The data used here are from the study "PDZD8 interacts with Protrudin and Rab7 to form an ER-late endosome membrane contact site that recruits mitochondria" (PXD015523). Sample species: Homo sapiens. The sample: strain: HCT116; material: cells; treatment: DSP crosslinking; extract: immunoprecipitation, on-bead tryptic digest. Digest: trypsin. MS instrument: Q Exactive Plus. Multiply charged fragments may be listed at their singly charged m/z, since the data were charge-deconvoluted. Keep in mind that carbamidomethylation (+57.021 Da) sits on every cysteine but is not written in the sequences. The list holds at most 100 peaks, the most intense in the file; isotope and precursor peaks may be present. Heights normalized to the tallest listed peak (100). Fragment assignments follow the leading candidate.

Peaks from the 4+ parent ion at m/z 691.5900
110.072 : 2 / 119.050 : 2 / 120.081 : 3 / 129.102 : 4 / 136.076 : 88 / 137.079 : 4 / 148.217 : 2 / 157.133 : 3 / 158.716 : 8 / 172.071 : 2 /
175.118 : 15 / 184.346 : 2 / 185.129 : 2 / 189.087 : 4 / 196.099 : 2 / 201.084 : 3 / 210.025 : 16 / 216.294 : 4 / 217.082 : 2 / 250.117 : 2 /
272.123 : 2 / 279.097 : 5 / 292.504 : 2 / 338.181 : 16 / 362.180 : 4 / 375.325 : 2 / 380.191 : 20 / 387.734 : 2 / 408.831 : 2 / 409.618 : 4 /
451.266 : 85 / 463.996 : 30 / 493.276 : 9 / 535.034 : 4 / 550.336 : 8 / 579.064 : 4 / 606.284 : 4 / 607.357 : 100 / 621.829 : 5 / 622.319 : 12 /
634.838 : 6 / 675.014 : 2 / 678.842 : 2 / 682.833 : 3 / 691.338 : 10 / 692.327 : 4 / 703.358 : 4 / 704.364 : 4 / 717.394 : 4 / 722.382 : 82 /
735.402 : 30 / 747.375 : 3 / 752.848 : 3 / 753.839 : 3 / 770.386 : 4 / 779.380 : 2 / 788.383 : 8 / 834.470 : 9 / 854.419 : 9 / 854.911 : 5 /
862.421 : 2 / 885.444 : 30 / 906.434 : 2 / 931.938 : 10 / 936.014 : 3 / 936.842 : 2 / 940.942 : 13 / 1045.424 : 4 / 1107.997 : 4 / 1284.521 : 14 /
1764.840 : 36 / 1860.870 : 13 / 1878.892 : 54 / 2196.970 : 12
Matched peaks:
175.118 y1 +R
338.181 y2 +Y
451.266 y3 +L
550.336 y4 +V
607.357 y5 +G
722.382 y6 +D
885.444 y7 +Y
380.191 b3 +ELH
493.276 b4 +I
622.319 b5 +E
735.402 b6 +I
834.470 b7 +V
621.829 b11(2+)
703.358 b12(2+) +Y
854.419 b15(2+) +STN
1764.840 b16 +G
1878.892 b17 +N
704.364 y6-H2O
362.180 b3-H2O
717.394 b6-H2O
1860.870 b17-H2O
2196.970 b20-NH3
172.071 NG internal
189.087 ST internal
272.123 SSP internal
279.097 YD internal
110.072 imm. H
136.076 imm. Y
137.079 imm. Y+i
Ranked matches:
* ELHIEIVSSPHYSTNGNYDGVLYR (prob. 99%)
Monoisotopic mass: 2762.3300 Da | Cleavages seen: 16 of 23 | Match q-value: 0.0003 | Protein match: Peroxisomal ATPase PEX6 (PEX6, Q13608) | Position in protein: 320-343 | Taxon: Homo sapiens | Neutral mass: 2762.331 Da | Residues the ladder does not order: E1-H3, S8-H11, S13-N15